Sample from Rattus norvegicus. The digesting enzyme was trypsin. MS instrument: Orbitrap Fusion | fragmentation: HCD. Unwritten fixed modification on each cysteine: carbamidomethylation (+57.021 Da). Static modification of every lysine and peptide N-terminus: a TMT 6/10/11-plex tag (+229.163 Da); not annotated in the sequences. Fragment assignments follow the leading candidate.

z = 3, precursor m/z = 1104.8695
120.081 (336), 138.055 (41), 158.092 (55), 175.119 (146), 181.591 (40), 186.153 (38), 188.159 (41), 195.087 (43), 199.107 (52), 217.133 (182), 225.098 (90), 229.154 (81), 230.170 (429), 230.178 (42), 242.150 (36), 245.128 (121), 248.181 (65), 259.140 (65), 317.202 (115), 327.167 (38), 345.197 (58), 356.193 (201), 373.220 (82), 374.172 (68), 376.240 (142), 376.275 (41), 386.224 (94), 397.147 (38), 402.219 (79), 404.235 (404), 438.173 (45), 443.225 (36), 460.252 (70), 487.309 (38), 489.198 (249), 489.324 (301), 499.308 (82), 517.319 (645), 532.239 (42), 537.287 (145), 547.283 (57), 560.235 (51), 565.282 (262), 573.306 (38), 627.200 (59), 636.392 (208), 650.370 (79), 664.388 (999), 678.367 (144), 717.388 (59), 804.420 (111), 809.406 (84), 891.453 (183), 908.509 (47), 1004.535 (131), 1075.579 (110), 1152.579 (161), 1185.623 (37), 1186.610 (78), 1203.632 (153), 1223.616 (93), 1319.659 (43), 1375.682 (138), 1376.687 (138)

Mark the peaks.
120.081 (F immonium), 158.092 (y1-NH3), 175.119 (y1), 195.087 (int(HG)), 199.107 (int(PT)), 217.133 (int(FP-CO)), 225.098 (int(SH)), 230.170 (tag ion), 245.128 (int(FP)), 259.140 (y2-NH3), 317.202 (b1), 356.193 (y3-NH3), 373.220 (y3), 374.172 (int(PFE)), 376.240 (a2), 386.224 (b2-H2O), 397.147 (int(DSHG)), 404.235 (b2), 438.173 (int(HGDQ)), 443.225 (y4-NH3), 460.252 (y4), 489.198 (int(PFED)), 489.324 (a3), 499.308 (b3-H2O), 517.319 (b3), 547.283 (y5), 560.235 (int(PFEDA)), 636.392 (a4), 664.388 (b4), 717.388 (y7), 804.420 (y8), 891.453 (y9), 908.509 (b6), 1004.535 (y10), 1075.579 (y11), 1152.579 (b8), 1185.623 (y12-H2O), 1186.610 (y12-NH3), 1203.632 (y12), 1223.616 (b9), 1375.682 (y14), 1376.687 (y14 M+1)

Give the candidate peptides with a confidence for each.
* SSLFPFEDAFLDDSHGDQALSSGLSSPTR (confidence 99%)

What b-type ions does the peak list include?
b1, b2, b3, b4, b6, b8 and b9.